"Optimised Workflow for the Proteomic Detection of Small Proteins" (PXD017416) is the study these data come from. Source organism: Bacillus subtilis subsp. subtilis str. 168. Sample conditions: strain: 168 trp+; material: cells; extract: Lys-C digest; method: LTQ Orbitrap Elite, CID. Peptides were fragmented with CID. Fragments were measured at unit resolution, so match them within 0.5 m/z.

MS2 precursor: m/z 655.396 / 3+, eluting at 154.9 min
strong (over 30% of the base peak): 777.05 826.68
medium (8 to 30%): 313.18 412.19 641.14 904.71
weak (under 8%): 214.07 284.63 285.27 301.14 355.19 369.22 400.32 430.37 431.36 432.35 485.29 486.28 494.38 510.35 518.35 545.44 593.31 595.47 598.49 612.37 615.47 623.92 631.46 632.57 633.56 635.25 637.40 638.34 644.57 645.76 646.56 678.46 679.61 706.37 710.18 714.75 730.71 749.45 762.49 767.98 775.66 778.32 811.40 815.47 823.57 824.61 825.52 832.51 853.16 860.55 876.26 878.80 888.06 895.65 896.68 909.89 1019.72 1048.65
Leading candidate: (carb)-LGVVPILRAGLGMVDGILK (85%)
PTMs: carbamylation on the N-terminus; Share of listed intensity explained: 69%; Protein's organism: Bacillus subtilis; Observed mass: 1963.166 Da
Fragment annotation:
545.44 y5
644.57 y6 +V
775.66 y7 +M
832.51 y8 +G
777.05 y15^2
826.68 y16^2 +V
904.71 y18^2 +GV
313.18 b3 +(carb)-LGV
412.19 b4 +V
1019.72 b10
595.47 b12^2 +LG
853.16 b17^2
909.89 b18^2 +L
895.65 y18-H2O^2
285.27 a3
645.76 y6 isotope